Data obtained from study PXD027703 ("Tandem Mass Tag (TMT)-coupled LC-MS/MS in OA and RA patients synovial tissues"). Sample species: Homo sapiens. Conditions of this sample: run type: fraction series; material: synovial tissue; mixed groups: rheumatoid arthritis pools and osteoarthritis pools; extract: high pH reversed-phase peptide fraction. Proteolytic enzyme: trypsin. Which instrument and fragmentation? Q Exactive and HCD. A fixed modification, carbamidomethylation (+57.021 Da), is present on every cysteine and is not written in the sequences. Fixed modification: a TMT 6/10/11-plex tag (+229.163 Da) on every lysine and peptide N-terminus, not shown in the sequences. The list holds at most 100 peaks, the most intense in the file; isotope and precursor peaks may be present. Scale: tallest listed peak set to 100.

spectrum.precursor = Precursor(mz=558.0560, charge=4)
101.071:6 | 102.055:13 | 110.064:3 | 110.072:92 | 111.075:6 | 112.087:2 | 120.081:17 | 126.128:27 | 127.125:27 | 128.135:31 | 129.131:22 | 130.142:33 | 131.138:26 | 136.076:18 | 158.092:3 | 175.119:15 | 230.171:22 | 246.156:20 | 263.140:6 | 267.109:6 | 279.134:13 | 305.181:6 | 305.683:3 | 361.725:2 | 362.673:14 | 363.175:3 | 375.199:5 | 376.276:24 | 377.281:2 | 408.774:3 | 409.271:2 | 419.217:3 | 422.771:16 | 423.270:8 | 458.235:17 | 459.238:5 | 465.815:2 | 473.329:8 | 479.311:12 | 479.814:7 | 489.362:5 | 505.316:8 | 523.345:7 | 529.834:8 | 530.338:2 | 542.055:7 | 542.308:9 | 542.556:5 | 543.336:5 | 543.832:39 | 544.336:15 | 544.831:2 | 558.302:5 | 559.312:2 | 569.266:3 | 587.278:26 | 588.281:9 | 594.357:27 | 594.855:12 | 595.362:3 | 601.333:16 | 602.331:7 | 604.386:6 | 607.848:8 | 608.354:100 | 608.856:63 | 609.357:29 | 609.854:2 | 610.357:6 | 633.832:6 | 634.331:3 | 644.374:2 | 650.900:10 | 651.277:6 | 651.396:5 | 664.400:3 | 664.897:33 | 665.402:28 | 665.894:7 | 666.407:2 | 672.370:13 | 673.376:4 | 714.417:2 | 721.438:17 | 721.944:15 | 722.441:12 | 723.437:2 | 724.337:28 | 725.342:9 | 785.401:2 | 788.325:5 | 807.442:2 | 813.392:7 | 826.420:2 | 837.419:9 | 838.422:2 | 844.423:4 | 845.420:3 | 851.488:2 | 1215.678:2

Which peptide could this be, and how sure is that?
1. KQELEEILHEM(ox)EAR	firm

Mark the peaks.
175.119 [y1]; 246.156 [y2]; 375.199 [y3]; 651.277 [y5]; 422.771 [b3^2]; 479.311 [b4^2]; 543.832 [b5^2]; 608.354 [b6^2]; 664.897 [b7^2]; 721.438 [b8^2]; 158.092 [y1-NH3]; 458.235 [y4-CH4SO]; 587.278 [y5-CH4SO]; 724.337 [y6-CH4SO]; 837.419 [y7-CH4SO]; 542.055 [prec-CH4SO^4]; 267.109 [internal-HE]; 101.071 [imm(Q)]; 102.055 [imm(E)]; 110.072 [imm(H)]; 112.087 [imm(R-NH3)]; 230.171 [whole tag]; 126.128 [reporter ion]; 127.125 [reporter ion]; 128.135 [reporter ion]; 129.131 [reporter ion]; 130.142 [reporter ion]; 131.138 [reporter ion]; 111.075 [imm(H) isotope]; 423.270 [b3^2 isotope]; 459.238 [y4-CH4SO isotope]; 479.814 [b4^2 isotope]; 542.308 [prec-CH4SO^4 isotope]; 542.556 [prec-CH4SO^4 2nd isotope]; 544.336 [b5^2 isotope]; 588.281 [y5-CH4SO isotope]; 608.856 [b6^2 isotope]; 609.357 [b6^2 2nd isotope]; 609.854 [b6^2 3rd isotope]; 665.402 [b7^2 isotope]; 721.944 [b8^2 isotope]; 722.441 [b8^2 2nd isotope]; 725.342 [y6-CH4SO isotope]; 838.422 [y7-CH4SO isotope]